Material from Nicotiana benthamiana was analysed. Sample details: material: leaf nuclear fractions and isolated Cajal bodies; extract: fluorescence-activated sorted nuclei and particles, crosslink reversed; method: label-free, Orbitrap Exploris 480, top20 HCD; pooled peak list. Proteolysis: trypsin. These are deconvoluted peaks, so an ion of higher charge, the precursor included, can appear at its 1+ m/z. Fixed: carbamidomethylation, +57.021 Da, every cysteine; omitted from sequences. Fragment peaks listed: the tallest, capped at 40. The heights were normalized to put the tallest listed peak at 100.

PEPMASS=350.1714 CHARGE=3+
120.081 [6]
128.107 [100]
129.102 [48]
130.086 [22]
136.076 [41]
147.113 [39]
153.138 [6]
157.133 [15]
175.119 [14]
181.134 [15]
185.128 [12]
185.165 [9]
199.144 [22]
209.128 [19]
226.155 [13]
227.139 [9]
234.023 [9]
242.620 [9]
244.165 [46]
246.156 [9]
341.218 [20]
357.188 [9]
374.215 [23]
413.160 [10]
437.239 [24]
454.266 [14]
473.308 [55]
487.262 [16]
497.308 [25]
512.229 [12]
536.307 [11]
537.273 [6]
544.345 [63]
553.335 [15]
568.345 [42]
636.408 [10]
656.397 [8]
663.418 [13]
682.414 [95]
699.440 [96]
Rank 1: M[Oxidation]HQVYQAR
Estimated confidence: highly likely, 90%
Not ruled out: none
Modifications: oxidation on M1; Molecular formula: C44H69N15O13S; Theoretical neutral mass: 1047.4920 Da; Precursor error: +0.4 ppm; Order not shown by the fragments: M1-Q3
Interpreted peaks:
120.081 [6] <?>
128.107 [100] <?>
129.102 [48] <?>
130.086 [22] <?>
136.076 [41] <immonium Y>
147.113 [39] <?>
153.138 [6] <?>
157.133 [15] <?>
175.119 [14] <y1>
181.134 [15] <?>
185.128 [12] <?>
185.165 [9] <?>
199.144 [22] <?>
209.128 [19] <?>
226.155 [13] <?>
227.139 [9] <?>
234.023 [9] <?>
242.620 [9] <?>
244.165 [46] <?>
246.156 [9] <y2>
341.218 [20] <?>
357.188 [9] <y3-NH3>
374.215 [23] <y3>
413.160 [10] <b3>
437.239 [24] <?>
454.266 [14] <?>
473.308 [55] <?>
487.262 [16] <?>
497.308 [25] <?>
512.229 [12] <b4>
536.307 [11] <?>
537.273 [6] <y4>
544.345 [63] <?>
553.335 [15] <?>
568.345 [42] <?>
636.408 [10] <?>
656.397 [8] <?>
663.418 [13] <?>
682.414 [95] <?>
699.440 [96] <?>